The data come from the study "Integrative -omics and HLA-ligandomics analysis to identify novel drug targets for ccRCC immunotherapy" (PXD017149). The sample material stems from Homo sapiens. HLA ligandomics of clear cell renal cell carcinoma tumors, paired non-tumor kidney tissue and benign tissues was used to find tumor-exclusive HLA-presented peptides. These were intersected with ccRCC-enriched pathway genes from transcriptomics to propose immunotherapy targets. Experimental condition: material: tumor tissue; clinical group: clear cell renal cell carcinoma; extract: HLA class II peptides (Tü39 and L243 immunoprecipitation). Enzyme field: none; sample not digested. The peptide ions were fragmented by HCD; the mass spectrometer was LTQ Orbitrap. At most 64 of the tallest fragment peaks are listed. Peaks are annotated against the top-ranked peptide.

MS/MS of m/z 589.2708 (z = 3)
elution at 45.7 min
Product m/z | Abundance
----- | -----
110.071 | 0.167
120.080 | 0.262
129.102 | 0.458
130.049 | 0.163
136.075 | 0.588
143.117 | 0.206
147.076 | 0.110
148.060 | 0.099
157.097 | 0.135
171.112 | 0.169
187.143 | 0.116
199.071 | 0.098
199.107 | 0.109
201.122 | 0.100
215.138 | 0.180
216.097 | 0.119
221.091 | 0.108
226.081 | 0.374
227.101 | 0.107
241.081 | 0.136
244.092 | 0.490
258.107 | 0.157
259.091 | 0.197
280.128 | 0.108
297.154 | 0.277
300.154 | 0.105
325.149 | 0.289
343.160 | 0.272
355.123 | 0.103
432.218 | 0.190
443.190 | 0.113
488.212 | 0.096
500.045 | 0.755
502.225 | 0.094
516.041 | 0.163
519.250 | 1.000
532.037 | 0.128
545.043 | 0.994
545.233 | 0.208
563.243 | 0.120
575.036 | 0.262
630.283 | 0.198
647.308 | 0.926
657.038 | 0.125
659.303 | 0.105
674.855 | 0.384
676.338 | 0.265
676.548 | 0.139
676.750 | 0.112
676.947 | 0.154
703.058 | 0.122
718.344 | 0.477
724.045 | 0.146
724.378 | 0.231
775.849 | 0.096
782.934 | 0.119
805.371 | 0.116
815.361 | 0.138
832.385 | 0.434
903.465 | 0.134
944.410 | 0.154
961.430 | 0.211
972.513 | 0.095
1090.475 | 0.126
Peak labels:
- 148.060: y1 +E
- 432.218: y3 +RQ
- 519.250: y4 +S
- 647.308: y5 +Q
- 718.344: y6 +A
- 832.385: y7 +N
- 961.430: y8 +E
- 1090.475: y9 +E
- 244.092: b2 +EN
- 343.160: b3 +V
- 563.243: b5 +YG
- 805.371: b7 +LE
- 130.049: y1-H2O
- 258.107: y2-H2O
- 259.091: y2-NH3
- 502.225: y4-NH3
- 630.283: y5-NH3
- 815.361: y7-NH3
- 944.410: y8-NH3
- 226.081: b2-H2O
- 325.149: b3-H2O
- 488.212: b4-H2O
- 545.233: b5-H2O
- 659.303: b6-NH3
- 216.097: a2
- 143.117: int GL-CO
- 171.112: int GL
- 221.091: int YG
- 300.154: int GLE
- 443.190: int ENAQ
- 136.075: imm. Y
Candidates, best first:
1. ENVYGLEENAQSRQE | very high
Molecular formula: C72H112N22O30; Calculated mass: 1764.7915 Da; Cleavages seen: 11 of 14; Taxon: Homo sapiens; Order not shown by the fragments: E1-N2, Y4-G5, R13-Q14